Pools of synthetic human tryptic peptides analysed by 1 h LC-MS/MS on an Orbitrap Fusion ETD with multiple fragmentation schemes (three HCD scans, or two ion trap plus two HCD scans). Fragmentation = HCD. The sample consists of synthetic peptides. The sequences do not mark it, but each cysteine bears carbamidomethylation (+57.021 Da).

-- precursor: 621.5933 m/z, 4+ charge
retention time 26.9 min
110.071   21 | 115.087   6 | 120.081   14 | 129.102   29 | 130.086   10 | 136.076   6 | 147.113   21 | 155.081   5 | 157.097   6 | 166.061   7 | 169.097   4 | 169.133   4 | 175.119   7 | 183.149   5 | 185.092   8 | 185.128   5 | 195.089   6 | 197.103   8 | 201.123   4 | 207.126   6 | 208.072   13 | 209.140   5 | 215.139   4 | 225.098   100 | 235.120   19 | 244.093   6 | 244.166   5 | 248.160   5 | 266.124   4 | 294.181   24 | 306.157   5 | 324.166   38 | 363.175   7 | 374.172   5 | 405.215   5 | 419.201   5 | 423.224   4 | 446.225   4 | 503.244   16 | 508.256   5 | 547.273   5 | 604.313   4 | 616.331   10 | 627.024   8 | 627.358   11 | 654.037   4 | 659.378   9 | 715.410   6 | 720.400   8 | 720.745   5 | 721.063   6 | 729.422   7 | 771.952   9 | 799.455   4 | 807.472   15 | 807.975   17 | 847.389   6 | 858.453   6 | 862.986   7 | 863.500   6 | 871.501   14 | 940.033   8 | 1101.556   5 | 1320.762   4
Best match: SHVPSPHQALVTRPQKPSLEFK
Confidence in the match: 0.99
Lower-ranked matches: none in contention
Modifications: none | Calculated mass: 2482.3445 Da | Bonds covered: 13 of 21 | Order taken from the database: P4-S5, V11-K16, P17-L19
Peak assignments: 225.098 b2, 324.166 b3, 129.102 y1-H2O, 294.181 y2, 147.113 y1, 110.071 immonium H, 235.120 internal PH, 807.975 y14(2+)+i, 807.472 y14(2+), 871.501 y15(2+), 120.081 immonium F, 627.358 y16(3+)+i, 130.086 y1-NH3, 659.378 y17(3+), 771.952 y13(2+), 627.024 y16(3+), 720.400 y6, 940.033 y16(2+), 197.103 a2, 185.092 internal PS, 862.986 y15-NH3(2+), 363.175 internal PHQ, 157.097 internal PS-CO, 715.410 y12(2+), 207.126 internal PH-CO, 419.201 internal PSPH, 508.256 b5, 185.128 internal AL, 306.157 b3-H2O, 405.215 y3-H2O, 720.745 y19(3+), 201.123 internal VT, 423.224 y3, 266.124 internal HQ, 799.455 y21(3+)